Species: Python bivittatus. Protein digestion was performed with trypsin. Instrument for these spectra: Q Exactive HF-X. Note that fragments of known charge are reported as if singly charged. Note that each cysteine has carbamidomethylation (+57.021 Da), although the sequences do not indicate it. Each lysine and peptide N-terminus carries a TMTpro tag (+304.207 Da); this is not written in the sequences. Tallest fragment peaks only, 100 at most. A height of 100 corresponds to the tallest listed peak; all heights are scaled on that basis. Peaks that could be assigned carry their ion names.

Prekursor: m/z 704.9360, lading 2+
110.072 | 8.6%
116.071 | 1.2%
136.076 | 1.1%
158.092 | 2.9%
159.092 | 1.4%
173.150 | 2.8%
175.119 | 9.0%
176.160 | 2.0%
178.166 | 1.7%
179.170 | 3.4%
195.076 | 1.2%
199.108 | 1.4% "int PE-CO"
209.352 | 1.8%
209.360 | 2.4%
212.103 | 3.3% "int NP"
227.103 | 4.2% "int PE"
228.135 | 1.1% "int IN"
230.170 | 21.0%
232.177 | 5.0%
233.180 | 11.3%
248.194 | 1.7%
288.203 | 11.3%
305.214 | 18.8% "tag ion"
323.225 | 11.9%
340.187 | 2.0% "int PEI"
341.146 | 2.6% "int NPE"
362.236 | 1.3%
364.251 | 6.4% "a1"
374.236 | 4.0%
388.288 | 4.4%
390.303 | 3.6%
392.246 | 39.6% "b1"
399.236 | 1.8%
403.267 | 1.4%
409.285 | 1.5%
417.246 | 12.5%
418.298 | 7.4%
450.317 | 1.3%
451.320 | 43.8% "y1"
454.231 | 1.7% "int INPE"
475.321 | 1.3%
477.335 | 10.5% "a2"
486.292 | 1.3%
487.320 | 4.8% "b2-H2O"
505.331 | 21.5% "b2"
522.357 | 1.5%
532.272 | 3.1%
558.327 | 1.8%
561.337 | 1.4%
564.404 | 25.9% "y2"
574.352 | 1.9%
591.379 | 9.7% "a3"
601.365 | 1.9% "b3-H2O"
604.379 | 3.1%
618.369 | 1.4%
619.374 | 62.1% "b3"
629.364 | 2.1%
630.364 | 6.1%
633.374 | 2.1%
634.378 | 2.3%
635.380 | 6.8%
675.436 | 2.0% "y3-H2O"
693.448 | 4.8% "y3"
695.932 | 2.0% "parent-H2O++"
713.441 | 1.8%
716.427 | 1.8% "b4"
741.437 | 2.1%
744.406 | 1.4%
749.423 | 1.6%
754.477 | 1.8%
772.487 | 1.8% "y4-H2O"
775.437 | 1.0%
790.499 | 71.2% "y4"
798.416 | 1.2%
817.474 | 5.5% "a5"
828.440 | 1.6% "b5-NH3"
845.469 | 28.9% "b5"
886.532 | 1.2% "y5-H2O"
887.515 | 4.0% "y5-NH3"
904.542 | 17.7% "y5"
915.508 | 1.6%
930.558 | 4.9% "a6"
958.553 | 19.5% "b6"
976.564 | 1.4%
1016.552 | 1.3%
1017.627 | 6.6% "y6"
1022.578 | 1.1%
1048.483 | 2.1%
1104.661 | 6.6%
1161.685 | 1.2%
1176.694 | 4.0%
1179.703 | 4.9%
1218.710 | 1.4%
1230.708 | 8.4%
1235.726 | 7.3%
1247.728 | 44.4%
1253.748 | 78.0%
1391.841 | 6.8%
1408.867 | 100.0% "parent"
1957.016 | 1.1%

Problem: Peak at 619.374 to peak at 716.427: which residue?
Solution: Between the peaks lies a gap of 97.053, matching proline (P), for which the residue mass is 97.053.

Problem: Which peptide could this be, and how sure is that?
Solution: SINPEIK, 99%